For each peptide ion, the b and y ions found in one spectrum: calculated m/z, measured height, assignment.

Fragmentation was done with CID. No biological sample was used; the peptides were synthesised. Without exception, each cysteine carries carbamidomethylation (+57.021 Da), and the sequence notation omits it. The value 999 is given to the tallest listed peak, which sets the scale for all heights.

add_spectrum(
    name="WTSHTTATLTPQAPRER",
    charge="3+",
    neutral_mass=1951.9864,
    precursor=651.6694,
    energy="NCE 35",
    msms=[(279.161, 10, "y4++"), (288.134, 40, "b2+"), (314.680, 20, "y5++"), (357.664, 50, "b6++"), (375.166, 30, "b3+"), (427.236, 200, "y7++"), (477.759, 80, "y8++"), (500.248, 40, "b9++"), (512.225, 60, "b4+"), (534.301, 80, "y9++"), (550.772, 999, "b10++"), (557.315, 70, "y4+"), (584.825, 240, "y10++"), (599.299, 20, "b11++"), (613.273, 80, "b5+"), (620.344, 200, "y11++"), (628.353, 70, "y5+"), (663.328, 10, "b12++"), (670.868, 370, "y12++"), (698.846, 10, "b13++"), (714.321, 20, "b6+"), (721.392, 470, "y13++"), (747.373, 50, "b14++"), (756.411, 20, "y6+"), (785.358, 50, "b7+"), (789.921, 350, "y14++"), (825.423, 60, "b15++"), (833.437, 819, "y15++"), (853.464, 70, "y7+"), (883.961, 220, "y16++"), (886.405, 20, "b8+"), (889.945, 100, "b16++"), (999.489, 20, "b9+"), (1100.537, 80, "b10+")]
)

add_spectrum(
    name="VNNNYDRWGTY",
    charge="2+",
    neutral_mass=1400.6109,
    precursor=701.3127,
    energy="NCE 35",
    msms=[(214.119, 50, "b2+"), (283.129, 175, "y2+"), (328.162, 50, "b3+"), (340.150, 75, "y3+"), (442.204, 100, "b4+"), (526.230, 325, "y4+"), (531.741, 50, "b8++"), (560.252, 125, "b9++"), (594.757, 175, "y9++"), (605.268, 150, "b5+"), (610.776, 999, "b10++"), (651.779, 200, "y10++"), (682.331, 275, "y5+"), (720.295, 125, "b6+"), (797.358, 425, "y6+"), (876.396, 524, "b7+"), (960.421, 225, "y7+"), (1062.475, 524, "b8+"), (1074.464, 125, "y8+"), (1119.497, 275, "b9+"), (1188.507, 250, "y9+"), (1220.544, 50, "b10+")]
)

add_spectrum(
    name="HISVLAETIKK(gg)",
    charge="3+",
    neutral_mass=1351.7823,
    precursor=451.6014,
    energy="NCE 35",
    msms=[(251.150, 160, "b2+"), (261.156, 160, "y1+"), (275.671, 80, "b5++"), (302.195, 290, "y4++"), (311.190, 310, "b6++"), (338.182, 80, "b3+"), (366.716, 60, "y5++"), (375.711, 310, "b7++"), (389.251, 360, "y2+"), (402.235, 180, "y6++"), (437.251, 539, "b4+"), (458.777, 50, "y7++"), (482.777, 50, "b9++"), (502.335, 519, "y3+"), (508.311, 20, "y8++"), (546.824, 190, "b10++"), (550.335, 999, "b5+"), (551.827, 490, "y9++"), (603.382, 829, "y4+"), (608.369, 40, "y10++"), (621.372, 659, "b6+"), (732.425, 260, "y5+"), (750.414, 270, "b7+"), (803.462, 110, "y6+"), (851.462, 40, "b8+"), (964.546, 40, "b9+")]
)

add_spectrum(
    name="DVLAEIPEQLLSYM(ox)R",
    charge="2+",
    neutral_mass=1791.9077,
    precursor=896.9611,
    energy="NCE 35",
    msms=[(322.154, 33, "y2+"), (328.187, 33, "b3+"), (399.224, 43, "b4+"), (485.218, 65, "y3+"), (528.266, 174, "b5+"), (572.250, 348, "y4+"), (576.790, 54, "y9++"), (633.332, 22, "y10++"), (641.350, 326, "b6+"), (685.334, 109, "y5+"), (697.853, 33, "y11++"), (733.371, 76, "y12++"), (738.403, 22, "b7+"), (789.913, 65, "y13++"), (798.418, 98, "y6+"), (839.448, 43, "y14++"), (867.446, 152, "b8+"), (926.476, 43, "y7+"), (995.504, 76, "b9+"), (1055.519, 43, "y8+"), (1108.589, 152, "b10+"), (1152.572, 999, "y9+"), (1221.672, 271, "b11+"), (1265.656, 152, "y10+"), (1308.705, 87, "b12+"), (1394.698, 54, "y11+"), (1465.736, 33, "y12+"), (1471.768, 33, "b13+"), (1618.803, 54, "b14+")]
)